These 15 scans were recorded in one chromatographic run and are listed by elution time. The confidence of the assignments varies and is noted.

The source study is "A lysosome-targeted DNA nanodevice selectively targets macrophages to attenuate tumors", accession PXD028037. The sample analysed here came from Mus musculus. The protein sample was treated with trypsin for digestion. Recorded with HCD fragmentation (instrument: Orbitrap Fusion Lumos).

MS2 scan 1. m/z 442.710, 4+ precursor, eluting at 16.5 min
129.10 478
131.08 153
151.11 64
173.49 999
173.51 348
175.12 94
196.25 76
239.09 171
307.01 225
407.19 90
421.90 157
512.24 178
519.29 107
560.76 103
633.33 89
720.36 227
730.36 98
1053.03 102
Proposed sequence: TKEMASPSSESNESKR
Assignment confidence: 0.90
Other contenders: none
Mods: none
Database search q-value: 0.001
Protein: SEC23-interacting protein (Sec23ip, Q6NZC7)
Residues: 730-745
Ions assigned: y1 175.12 | y9++ 512.24 | y4 519.29 | y10++ 560.76 | y5 633.33 | y6 720.36

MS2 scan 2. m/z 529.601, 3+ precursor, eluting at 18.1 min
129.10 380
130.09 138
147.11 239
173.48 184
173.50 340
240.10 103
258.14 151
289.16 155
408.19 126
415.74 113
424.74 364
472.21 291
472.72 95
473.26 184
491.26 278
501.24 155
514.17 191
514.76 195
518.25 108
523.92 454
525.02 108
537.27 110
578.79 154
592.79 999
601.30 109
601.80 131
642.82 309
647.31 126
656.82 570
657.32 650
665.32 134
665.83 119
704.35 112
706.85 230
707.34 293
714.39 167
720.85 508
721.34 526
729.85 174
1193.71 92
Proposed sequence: DRREEEQLQQQK
Assignment confidence: 0.90
Other contenders: none
Mods: none
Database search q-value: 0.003
Protein: Ubiquitin carboxyl-terminal hydrolase 8 (Usp8, Q80U87)
Residues: 126-137
Ions assigned: y1-H2O 129.10 | y1-NH3 130.09 | y1 147.11 | y2-NH3 258.14 | b6++ 408.19 | b7++ 472.21 | y11+++ 491.26 | parent-NH3+++ 523.92 | b9++ 592.79 | b10++ 656.82 | b10++ M+1 657.32 | b11++ 720.85 | b11++ M+1 721.34

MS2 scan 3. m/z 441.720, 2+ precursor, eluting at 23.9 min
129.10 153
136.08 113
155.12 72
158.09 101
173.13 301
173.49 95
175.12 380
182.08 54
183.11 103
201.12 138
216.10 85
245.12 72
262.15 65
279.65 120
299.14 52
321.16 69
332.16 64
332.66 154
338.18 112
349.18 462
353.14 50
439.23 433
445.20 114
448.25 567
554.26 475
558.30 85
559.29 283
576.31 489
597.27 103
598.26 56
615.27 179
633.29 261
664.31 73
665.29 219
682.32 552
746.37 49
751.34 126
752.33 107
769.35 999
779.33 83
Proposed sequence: LSQDTYR
Assignment confidence: 0.99
Other contenders: none
Mods: none
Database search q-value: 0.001
Protein: Neutrophil cytosol factor 1 (Ncf1, Q09014)
Residues: 320-326
Ions assigned: imm. Y 136.08 | y1-NH3 158.09 | a2 173.13 | y1 175.12 | b2-H2O 183.11 | b2 201.12 | int(SQ) 216.10 | y2-NH3 321.16 | y5-H2O++ 332.66 | y2 338.18 | y3 439.23 | y4 554.26 | y5-H2O 664.31 | y5-NH3 665.29 | y5 682.32 | y6-H2O 751.34 | y6-NH3 752.33 | y6 769.35

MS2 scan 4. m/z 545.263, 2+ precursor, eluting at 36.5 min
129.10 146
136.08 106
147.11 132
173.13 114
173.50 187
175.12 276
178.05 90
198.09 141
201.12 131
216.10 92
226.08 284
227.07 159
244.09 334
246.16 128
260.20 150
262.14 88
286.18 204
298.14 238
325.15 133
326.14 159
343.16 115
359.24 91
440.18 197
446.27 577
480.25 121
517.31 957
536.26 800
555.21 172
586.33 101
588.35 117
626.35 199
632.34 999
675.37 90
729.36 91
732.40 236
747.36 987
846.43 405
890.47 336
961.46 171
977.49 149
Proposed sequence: NEVDDDVKR
Assignment confidence: 0.75
Other contenders: none
Ions assigned: y1 175.12 | a2 216.10 | b2-H2O 226.08 | b2-NH3 227.07 | b2 244.09 | b3-H2O 325.15 | b3-NH3 326.14 | b3 343.16 | b4-H2O 440.18 | y4 517.31 | parent-H2O++ 536.26 | b5-H2O 555.21 | y5 632.34 | y6-H2O 729.36 | y6 747.36 | y7 846.43

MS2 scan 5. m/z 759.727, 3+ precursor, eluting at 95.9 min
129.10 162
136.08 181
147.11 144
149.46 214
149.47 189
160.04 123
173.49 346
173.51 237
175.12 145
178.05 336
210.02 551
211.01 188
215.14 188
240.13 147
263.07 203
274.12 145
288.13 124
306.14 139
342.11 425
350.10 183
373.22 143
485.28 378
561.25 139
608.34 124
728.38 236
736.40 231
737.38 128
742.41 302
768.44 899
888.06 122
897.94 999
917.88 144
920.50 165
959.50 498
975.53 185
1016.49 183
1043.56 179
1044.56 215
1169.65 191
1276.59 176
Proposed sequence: [Gln->pyro-Glu]-QKPTGIGAPAAC[Carbamidomethyl]VSSTPSVPAAAR
Assignment confidence: 0.90
Other contenders: none
Mods: cyclisation to pyroglutamate on the N-terminus and carbamidomethylation on C12
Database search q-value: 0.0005
Protein: Symplekin (Sympk, Q80X82)
Residues: 1173-1196
Ions assigned: y1 175.12 | b2 240.13 | y5 485.28 | b6 608.34 | b8 736.40 | y8 768.44 | b11 975.53 | y11 1043.56 | y11 M+1 1044.56

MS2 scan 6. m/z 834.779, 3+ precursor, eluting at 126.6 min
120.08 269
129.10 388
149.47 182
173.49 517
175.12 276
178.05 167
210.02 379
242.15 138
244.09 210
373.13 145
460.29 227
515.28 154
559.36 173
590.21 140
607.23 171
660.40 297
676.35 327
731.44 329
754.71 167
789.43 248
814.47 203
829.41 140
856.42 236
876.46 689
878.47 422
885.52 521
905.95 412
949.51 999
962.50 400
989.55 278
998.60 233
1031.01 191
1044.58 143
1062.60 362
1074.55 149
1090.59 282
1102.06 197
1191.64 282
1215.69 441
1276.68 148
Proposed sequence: TAKDVVEKGEVAGQTLSLMEQLR
Assignment confidence: 0.90
Other contenders: none
Mods: none
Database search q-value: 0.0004
Protein: Glutamine--tRNA ligase (Qars1, Q8BML9)
Residues: 203-225
Ions assigned: y1 175.12 | b5 515.28 | y5 676.35 | y6 789.43 | y7 876.46 | y8 989.55 | y9 1090.59
Probably mixed in: FSNEEIAM[Oxidation]ATVTALR/2 at m/z 834.92, with y4 460.29 | b5 607.23 | y6 660.40 | y7 731.44 | y8 878.47 | y9 949.51 | y10 1062.60 | y11 1191.64

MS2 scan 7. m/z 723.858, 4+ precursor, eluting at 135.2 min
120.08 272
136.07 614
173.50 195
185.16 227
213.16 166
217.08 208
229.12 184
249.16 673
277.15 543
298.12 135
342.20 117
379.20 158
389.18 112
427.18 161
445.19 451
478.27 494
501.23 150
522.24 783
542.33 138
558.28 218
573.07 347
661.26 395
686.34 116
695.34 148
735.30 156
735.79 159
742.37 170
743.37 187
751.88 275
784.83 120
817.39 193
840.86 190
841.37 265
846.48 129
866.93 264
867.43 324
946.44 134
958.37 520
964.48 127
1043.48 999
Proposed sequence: VLREEDSKDVMSLFTVPEDC[Carbamidomethyl]PIGQK
Assignment confidence: 0.90
Other contenders: none
Mods: carbamidomethylation on C20
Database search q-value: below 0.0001
Protein: AMP deaminase 3 (Ampd3, O08739)
Residues: 28-52
Ions assigned: imm. F 120.08 | a2 185.16 | b2 213.16 | y9++ 522.24 | y5 542.33 | b12-H2O++ 686.34 | b12++ 695.34 | b6 742.37 | b13-NH3++ 743.37 | b13++ 751.88 | y7 817.39 | b15-H2O++ 866.93 | b15-NH3++ 867.43 | y8 946.44 | y9 1043.48

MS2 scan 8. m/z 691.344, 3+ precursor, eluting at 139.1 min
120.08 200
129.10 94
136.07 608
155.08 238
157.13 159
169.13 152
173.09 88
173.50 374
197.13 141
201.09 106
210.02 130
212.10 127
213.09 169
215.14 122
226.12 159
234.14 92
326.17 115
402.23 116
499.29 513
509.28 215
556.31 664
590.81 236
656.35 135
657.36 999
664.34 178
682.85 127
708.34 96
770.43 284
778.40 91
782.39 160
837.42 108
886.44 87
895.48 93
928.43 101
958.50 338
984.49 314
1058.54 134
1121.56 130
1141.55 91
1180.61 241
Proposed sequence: ATAPVSFNYYGMITGPPASK
Assignment confidence: 0.90
Other contenders: none
Mods: none
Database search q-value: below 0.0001
Protein: BRO1 domain-containing protein BROX (Brox, Q8K2Q7)
Residues: 12-31
Ions assigned: imm. F 120.08 | y1-H2O 129.10 | imm. Y 136.07 | b2-H2O 155.08 | int(PV-CO) 169.13 | b2 173.09 | int(PV) 197.13 | int(IT) 215.14 | b3-H2O 226.12 | y2 234.14 | y4 402.23 | y5 499.29 | y6 556.31 | y7 657.36 | int(PVSFNY) 708.34 | y8 770.43 | y10 958.50 | y11 1121.56

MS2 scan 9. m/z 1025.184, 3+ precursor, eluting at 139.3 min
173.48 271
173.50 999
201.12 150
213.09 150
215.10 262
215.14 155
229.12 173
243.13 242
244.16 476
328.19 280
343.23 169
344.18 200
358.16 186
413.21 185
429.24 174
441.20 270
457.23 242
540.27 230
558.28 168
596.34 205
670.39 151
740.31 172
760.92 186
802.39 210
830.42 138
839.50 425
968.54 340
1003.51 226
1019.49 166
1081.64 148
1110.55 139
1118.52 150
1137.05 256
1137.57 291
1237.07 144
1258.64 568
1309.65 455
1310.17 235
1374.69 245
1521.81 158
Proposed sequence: VDLETPSLDVHMESPDINIEGPDVKVPK
Assignment confidence: 0.90
Other contenders: none
Mods: none
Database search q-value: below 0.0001
Protein: AHNAK nucleoprotein (Ahnak, E9Q616)
Residues: 4727-4754
Ions assigned: b2 215.10 | y2 244.16 | b3 328.19 | y3 343.23 | int(LET) 344.18 | int(DLE) 358.16 | int(PSLD) 413.21 | a4 429.24 | b4 457.23 | b5-H2O 540.27 | b5 558.28 | y14++ 760.92 | y8 839.50 | y9 968.54 | y10 1081.64 | y23++ 1258.64

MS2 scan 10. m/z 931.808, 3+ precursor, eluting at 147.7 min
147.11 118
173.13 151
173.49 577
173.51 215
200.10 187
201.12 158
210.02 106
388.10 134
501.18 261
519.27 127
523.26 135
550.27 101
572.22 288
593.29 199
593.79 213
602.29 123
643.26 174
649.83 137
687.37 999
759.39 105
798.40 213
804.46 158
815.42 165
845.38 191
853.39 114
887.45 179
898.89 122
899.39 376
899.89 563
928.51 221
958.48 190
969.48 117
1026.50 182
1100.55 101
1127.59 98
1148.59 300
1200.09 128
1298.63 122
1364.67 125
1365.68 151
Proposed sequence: NRQEGLM[Oxidation]ISASLLSEGYLQPAGDLSK
Assignment confidence: 0.90
Other contenders: none
Mods: oxidation on M7
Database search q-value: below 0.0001
Protein: Pleckstrin (Plek, Q9JHK5)
Residues: 173-198
Ions assigned: y1 147.11 | int(IS-CO) 173.13 | int(IS) 201.12 | y5 519.27 | b9++ 523.26 | b10-NH3++ 550.27 | b11-H2O++ 593.29 | b11-H2O++ M+1 593.79 | b11++ 602.29 | b12-H2O++ 649.83 | y7 687.37 | y8-NH3 798.40 | y8 815.42 | b7 845.38 | y9 928.51 | b8 958.48 | y11 1148.59 | y13 1364.67 | y13 M+1 1365.68

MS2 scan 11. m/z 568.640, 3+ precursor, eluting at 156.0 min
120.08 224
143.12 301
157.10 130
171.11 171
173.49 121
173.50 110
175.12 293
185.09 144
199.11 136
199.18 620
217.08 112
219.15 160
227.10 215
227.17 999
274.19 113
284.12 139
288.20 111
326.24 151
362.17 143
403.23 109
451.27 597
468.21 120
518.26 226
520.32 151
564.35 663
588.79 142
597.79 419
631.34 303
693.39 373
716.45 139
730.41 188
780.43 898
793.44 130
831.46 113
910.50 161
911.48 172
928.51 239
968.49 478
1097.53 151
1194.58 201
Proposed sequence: LLVPSPEGMSEIYLR
Assignment confidence: 0.99
Other contenders: none
Mods: none
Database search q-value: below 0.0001
Protein: Fermitin family homolog 3 (Fermt3, Q8K1B8)
Residues: 420-434
Ions assigned: int(PS-CO) 157.10 | y1 175.12 | int(PS) 185.09 | int(PE-CO) 199.11 | a2 199.18 | int(SE) 217.08 | int(PE) 227.10 | b2 227.17 | int(PEG) 284.12 | y2 288.20 | b3 326.24 | y3 451.27 | int(PSPEG) 468.21 | y4 564.35 | y10-H2O++ 588.79 | y10++ 597.79 | y5 693.39 | y6 780.43 | b8 793.44 | y8 968.49 | y9 1097.53 | y10 1194.58
Probably mixed in: AVFVDLEPTVIDEVR/3 at m/z 567.97, with b2 171.11 | y2 274.19 | y3 403.23 | y4 518.26 | y5 631.34 | y6 730.41 | y7 831.46 | y8 928.51

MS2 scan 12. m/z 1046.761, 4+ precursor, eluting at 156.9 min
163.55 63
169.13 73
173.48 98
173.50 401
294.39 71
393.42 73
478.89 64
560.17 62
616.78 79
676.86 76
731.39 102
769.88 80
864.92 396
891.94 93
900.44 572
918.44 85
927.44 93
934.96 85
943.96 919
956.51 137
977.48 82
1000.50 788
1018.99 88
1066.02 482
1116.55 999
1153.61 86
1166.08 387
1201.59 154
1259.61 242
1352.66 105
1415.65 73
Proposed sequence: GEQGLLKTEPVAEEGEDAVTMLSAPEALTEEEQEELRR
Assignment confidence: 0.90
Other contenders: none
Mods: none
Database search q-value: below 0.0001
Ions assigned: b13++ 676.86 | b15++ 769.88 | y14++ 864.92 | y15++ 900.44 | b18-H2O++ 918.44 | b18++ 927.44 | y16-H2O++ 934.96 | y16++ 943.96 | b9 956.51 | y17++ 1000.50 | b20-NH3++ 1018.99 | y18++ 1066.02 | y19++ 1116.55 | y20++ 1166.08 | y21++ 1201.59

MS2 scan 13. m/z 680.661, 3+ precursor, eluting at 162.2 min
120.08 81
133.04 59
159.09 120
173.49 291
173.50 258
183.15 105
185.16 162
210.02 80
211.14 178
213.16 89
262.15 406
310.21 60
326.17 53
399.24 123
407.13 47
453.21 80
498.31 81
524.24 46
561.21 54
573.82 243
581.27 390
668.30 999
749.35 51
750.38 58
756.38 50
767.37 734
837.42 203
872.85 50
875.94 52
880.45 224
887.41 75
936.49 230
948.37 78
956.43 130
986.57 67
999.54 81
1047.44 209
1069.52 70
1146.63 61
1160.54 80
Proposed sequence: IVWVC[Carbamidomethyl]DGGC[Carbamidomethyl]LLVSGFDSR
Assignment confidence: 0.99
Other contenders: none
Mods: carbamidomethylation on C5 and carbamidomethylation on C9
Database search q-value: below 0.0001
Protein: Coronin-7 (Coro7, Q9D2V7)
Residues: 684-701
Ions assigned: imm. F 120.08 | imm. C(cam) 133.04 | imm. W 159.09 | a2 185.16 | b2 213.16 | y2 262.15 | b3 399.24 | b4 498.31 | y4 524.24 | int(WVC[Carbamidomethyl]D) 561.21 | y5 581.27 | y6 668.30 | y7-H2O 749.35 | y7 767.37 | y8 880.45 | b8 887.41 | b9 1047.44 | b10 1160.54

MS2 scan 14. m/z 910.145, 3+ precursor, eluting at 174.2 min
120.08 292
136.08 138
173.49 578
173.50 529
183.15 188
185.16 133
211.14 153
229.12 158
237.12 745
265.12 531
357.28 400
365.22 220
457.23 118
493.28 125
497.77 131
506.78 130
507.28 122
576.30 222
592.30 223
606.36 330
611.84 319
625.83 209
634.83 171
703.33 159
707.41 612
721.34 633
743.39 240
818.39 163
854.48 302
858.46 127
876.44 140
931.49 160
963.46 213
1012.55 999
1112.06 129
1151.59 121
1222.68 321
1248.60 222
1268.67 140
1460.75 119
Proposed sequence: MVNRLEPDITVIVGDLSDSEASVLR
Assignment confidence: 0.60
Other contenders: none
Ions assigned: b10-H2O++ 576.30 | b11-H2O++ 625.83 | b11++ 634.83 | b6 743.39 | y8 876.44 | y9 963.46 | b10-H2O 1151.59 | y12 1248.60 | b11 1268.67 | y14 1460.75

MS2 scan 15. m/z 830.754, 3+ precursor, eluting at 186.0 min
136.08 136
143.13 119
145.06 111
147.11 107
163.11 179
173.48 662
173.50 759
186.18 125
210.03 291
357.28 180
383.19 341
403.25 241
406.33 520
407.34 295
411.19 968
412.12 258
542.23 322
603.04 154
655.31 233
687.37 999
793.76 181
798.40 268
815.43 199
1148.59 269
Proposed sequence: [Gln->pyro-Glu]-QEGLMISASLLSEGYLQPAGDLSK
Assignment confidence: 0.90
Other contenders: none
Mods: cyclisation to pyroglutamate on the N-terminus
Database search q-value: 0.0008
Protein: Pleckstrin (Plek, Q9JHK5)
Residues: 175-198
Ions assigned: imm. Y 136.08 | y1 147.11 | a4 383.19 | b4 411.19 | b5 542.23 | b6 655.31 | y7 687.37 | y8-NH3 798.40 | y8 815.43 | y11 1148.59